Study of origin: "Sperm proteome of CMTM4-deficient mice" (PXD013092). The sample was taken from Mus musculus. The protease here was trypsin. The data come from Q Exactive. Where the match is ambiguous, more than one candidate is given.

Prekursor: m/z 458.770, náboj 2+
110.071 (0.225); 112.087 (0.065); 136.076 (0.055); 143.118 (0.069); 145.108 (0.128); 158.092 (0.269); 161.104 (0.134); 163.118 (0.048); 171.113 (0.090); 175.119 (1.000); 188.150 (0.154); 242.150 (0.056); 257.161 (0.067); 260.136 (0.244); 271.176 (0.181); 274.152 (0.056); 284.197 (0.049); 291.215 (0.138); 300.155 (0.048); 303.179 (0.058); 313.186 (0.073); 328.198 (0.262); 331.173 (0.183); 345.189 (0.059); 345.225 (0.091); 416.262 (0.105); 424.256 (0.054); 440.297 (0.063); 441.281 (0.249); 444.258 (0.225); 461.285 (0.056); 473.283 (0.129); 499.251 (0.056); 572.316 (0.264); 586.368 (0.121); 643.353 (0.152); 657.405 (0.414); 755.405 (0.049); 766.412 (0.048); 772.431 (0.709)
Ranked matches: {"(itraq4)-DALQAVR": "99%"}
Monoisotopic mass: 915.5260 Da; Cleavages seen: 6 of 6; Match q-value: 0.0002; From protein: Signal recognition particle subunit SRP68 (Srp68, Q8BMA6); Location: 345-351; Protein's organism: Mus musculus; Measured neutral mass: 915.525 Da
Assigned peaks: 175.12 (y1); 345.23 (y3); 473.28 (y4); 586.37 (y5); 657.41 (y6); 260.14 (b1); 331.17 (b2); 444.26 (b3); 572.32 (b4); 643.35 (b5); 158.09 (y1-NH3); 257.16 (y2-NH3); 328.20 (y3-NH3); 303.18 (a2); 416.26 (a3); 143.12 (int(AV-CO)); 171.11 (int(AV)); 242.15 (int(LQ)); 313.19 (int(ALQ)); 112.09 (immonium R-NH3); 145.11 (tag ion)